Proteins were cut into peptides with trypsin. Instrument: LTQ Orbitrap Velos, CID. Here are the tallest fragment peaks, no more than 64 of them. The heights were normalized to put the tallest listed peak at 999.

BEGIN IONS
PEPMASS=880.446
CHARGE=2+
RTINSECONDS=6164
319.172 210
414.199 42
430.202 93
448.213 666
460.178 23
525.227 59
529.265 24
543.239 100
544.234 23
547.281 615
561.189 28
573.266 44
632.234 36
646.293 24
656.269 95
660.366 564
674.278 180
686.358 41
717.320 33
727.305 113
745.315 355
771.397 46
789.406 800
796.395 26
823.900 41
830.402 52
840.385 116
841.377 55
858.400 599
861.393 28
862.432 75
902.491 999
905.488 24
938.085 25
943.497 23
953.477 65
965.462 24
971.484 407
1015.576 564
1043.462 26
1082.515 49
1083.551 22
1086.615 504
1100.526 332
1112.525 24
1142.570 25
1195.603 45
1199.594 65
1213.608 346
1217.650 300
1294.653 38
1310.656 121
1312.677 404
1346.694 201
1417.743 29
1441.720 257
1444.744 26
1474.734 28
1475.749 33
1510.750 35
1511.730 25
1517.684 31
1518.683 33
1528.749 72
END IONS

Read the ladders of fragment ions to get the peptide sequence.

Precursor: m/z 880.446; charge: 2+; neutral mass: 1758.877 Da.

From the C-terminus, the y series, with water plus one proton (19.018) as its origin:
y? 319.172: +300.154 = an open gap
y? 448.213: +129.041 = E
y? 547.281: +99.068 = V
y? 660.366: +113.085 = L/I
y? 789.406: +129.040 = E
y? 902.491: +113.085 = L/I
y? 1015.576: +113.085 = L/I
y? 1086.615: +71.039 = A
y? 1217.650: +131.035 = M
y? 1346.694: +129.044 = E
y? 1417.743: +71.049 = A
Between the last y ion and the whole peptide (MH+): 342.14 = an open gap

b ladder as read from the N-terminus, with a proton (1.007) as the base:
b? 414.199: +413.192 = an open gap
b? 543.239: +129.040 = E
b? 674.278: +131.039 = M
b? 745.315: +71.037 = A
b? 858.400: +113.085 = L/I
b? 971.484: +113.084 = L/I
b? 1100.526: +129.042 = E
b? 1213.608: +113.082 = L/I
b? 1312.677: +99.069 = V
b? 1441.720: +129.043 = E
b? 1528.749: +87.029 = S
Last b ion to whole peptide (MH+, less water): 213.13 = possibly G + R, or N + V

Combined: <342.14>AEMALLELVES<213.13>. These steps give only the mass of each gap. L stands for leucine or isoleucine, which have the same mass.

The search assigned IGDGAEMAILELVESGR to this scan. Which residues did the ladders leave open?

342.14 Da is IGDG, whose residues add up to 342.154.
213.13 Da is GR, whose residues add up to 213.123.
Whole peptide: calculated 1758.882 Da, measured 1758.877.

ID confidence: very high
Peaks accounted for: 902.491: y8 | 789.406: y7 | 448.213: y4 | 547.281: y5 | 858.400: b9 | 1015.576: y9 | 660.366: y6 | 1086.615: y10 | 971.484: b10 | 1312.677: b13 | 745.315: b8 | 1213.608: b12 | 1100.526: b11 | 1217.650: y11 | 1441.720: b14 | 319.172: y3 | 1346.694: y12 | 674.278: b7 | 840.385: b9-H2O | 727.305: b8-H2O | 543.239: b6 | 656.269: b7-H2O | 430.202: y4-H2O | 1528.749: b15 | 953.477: b10-H2O | 525.227: b6-H2O | 830.402: a9 | 1082.515: b11-H2O | 771.397: y7-H2O | 1195.603: b12-H2O | 414.199: b5 | 823.900: y16++ | 1510.750: b15-H2O | 717.320: a8 | 1417.743: y13